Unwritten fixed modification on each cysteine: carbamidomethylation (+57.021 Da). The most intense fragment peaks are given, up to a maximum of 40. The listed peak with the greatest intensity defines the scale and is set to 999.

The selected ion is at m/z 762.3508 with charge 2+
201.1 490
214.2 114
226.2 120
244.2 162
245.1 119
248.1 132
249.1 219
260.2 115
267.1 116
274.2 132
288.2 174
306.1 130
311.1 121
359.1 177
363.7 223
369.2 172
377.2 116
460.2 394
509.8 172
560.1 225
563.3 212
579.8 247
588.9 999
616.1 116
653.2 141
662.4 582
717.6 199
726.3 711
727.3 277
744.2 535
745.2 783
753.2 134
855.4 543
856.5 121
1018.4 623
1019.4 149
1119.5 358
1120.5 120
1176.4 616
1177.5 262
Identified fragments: 274.2 -> y2 +VR; 460.2 -> y3 +W; 726.3 -> y5 +HE; 855.4 -> y6 +E; 1018.4 -> y7 +Y; 509.8 -> y7^2+; 1119.5 -> y8 +T; 560.1 -> y8^2+; 1176.4 -> y9 +G; 588.9 -> y9^2+; 662.4 -> y10^2+ +F; 201.1 -> b2 +AE; 579.8 -> y9-H2O^2+; 653.2 -> y10-H2O^2+; 753.2 -> parent-H2O^2+; 727.3 -> y5 13C; 856.5 -> y6 13C; 1019.4 -> y7 13C; 1120.5 -> y8 13C; 1177.5 -> y9 13C
Matches:
* AEFGTYEHEWVR (0.99)
Modifications: none | Chemical formula: C70H94N18O21 | Calculated mass: 1522.6841 Da | Cleavages seen: 8 of 11 | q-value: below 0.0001 | Protein's organism: Bacillus subtilis | Neutral mass: 1522.687 Da

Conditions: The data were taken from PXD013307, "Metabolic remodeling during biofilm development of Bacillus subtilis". Origin (species): Bacillus subtilis subsp. subtilis NCIB 3610 = ATCC 6051 = DSM 10. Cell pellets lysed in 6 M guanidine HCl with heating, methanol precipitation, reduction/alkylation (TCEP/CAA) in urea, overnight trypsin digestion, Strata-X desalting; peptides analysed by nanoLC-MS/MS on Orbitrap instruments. Peptides were generated by digestion with trypsin. Precursor fragmentation: HCD. MS2 resolution: low (0.5 m/z tolerance).